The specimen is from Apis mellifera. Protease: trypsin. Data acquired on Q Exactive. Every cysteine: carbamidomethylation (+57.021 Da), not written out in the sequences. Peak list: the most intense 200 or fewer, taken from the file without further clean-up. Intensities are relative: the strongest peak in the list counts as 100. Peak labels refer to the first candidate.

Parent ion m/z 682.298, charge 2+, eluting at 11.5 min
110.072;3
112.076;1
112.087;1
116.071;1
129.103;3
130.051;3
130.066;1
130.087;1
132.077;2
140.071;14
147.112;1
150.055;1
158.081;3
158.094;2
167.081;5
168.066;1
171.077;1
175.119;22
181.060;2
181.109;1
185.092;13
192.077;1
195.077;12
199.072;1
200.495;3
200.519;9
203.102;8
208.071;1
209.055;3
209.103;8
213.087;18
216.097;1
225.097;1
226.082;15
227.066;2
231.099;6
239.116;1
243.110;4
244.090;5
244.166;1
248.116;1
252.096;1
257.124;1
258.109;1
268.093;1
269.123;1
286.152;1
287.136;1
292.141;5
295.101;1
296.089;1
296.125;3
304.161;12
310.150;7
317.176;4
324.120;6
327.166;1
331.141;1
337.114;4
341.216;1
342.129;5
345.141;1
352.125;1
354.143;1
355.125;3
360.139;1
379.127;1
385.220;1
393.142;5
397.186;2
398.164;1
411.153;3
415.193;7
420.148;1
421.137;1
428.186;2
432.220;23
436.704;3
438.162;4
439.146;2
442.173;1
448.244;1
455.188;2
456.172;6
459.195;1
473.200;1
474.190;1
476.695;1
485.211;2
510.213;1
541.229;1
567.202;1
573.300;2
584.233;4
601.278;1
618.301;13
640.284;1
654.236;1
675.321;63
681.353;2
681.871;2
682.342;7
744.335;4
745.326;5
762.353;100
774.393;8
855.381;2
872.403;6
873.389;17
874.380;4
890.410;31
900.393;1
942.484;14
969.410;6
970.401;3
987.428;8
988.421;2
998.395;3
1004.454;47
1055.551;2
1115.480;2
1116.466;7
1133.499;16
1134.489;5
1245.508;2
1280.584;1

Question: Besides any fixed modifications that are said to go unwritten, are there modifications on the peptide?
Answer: No, none.

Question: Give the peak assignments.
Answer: 175.119 [y1] | 304.161 [y2] | 432.220 [y3] | 618.301 [y4] | 675.321 [y5] | 762.353 [y6] | 890.410 [y7] | 1004.454 [y8] | 1133.499 [y9] | 231.099 [b2] | 360.139 [b3] | 158.094 [y1-NH3] | 286.152 [y2-H2O] | 287.136 [y2-NH3] | 415.193 [y3-NH3] | 601.278 [y4-NH3] | 744.335 [y6-H2O] | 745.326 [y6-NH3] | 872.403 [y7-H2O] | 873.389 [y7-NH3] | 436.704 [y7-H2O++] | 987.428 [y8-NH3] | 1115.480 [y9-H2O] | 1116.466 [y9-NH3] | 213.087 [b2-H2O] | 342.129 [b3-H2O] | 456.172 [b4-H2O] | 584.233 [b5-H2O] | 203.102 [a2] | 216.097 [internal QS] | 243.110 [internal NQ] | 258.109 [internal QE] | 331.141 [internal SGW] | 345.141 [internal TEN] | 459.195 [internal QSGW] | 473.200 [internal TENQ] | 112.087 [R-NH3 immonium]

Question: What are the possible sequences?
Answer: ETENQSGWQER
Confidence: secure

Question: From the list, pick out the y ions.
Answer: y1, y2, y3, y4, y5, y6, y7, y8 and y9.

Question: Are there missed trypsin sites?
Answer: Missed sites: 0.

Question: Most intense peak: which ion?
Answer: m/z 762.353 represents y6, namely the last 6 residues (SGWQER), charge 1+.